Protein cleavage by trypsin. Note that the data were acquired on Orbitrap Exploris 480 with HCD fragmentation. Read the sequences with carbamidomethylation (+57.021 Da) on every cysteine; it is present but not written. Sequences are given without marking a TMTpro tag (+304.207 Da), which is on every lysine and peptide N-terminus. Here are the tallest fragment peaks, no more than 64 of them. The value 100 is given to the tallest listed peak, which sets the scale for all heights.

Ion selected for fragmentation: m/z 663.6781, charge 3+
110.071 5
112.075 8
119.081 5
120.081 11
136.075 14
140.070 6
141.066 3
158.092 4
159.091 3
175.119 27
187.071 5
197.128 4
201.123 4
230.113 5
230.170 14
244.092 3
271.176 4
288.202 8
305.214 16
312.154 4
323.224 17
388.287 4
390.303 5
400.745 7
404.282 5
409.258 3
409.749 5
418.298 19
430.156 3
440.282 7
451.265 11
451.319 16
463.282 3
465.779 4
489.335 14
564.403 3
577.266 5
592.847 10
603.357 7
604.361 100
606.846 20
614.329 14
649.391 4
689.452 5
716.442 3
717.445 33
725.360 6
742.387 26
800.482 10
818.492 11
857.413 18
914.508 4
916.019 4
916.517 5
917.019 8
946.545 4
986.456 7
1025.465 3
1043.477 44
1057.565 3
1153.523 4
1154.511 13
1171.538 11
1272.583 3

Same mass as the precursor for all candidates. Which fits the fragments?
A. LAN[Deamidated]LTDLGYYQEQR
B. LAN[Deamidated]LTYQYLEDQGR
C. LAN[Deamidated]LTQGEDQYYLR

C - LAN[Deamidated]LTQGEDQYYLR. Matched b and y ions stand at 8 for A, 8 for B and 16 for C.

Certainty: confident, 99%
Ion assignments: 175.12 [y1]; 288.20 [y2]; 451.27 [y3]; 614.33 [y4]; 742.39 [y5]; 857.41 [y6]; 986.46 [y7]; 1043.48 [y8]; 1171.54 [y9]; 1272.58 [y10]; 418.30 [b1]; 489.34 [b2]; 604.36 [b3]; 717.45 [b4]; 818.49 [b5]; 946.55 [b6]; 158.09 [y1-NH3]; 271.18 [y2-NH3]; 725.36 [y5-NH3]; 1025.47 [y8-H2O]; 1153.52 [y9-H2O]; 1154.51 [y9-NH3]; 577.27 [y9-H2O²⁺]; 800.48 [b5-H2O]; 390.30 [a1]; 689.45 [a4]; 187.07 [internal AN[Deamidated]]; 230.11 [internal TQ]; 244.09 [internal DQ]; 430.16 [internal QGED]; 136.08 [imm. Y]; 305.21 [whole tag]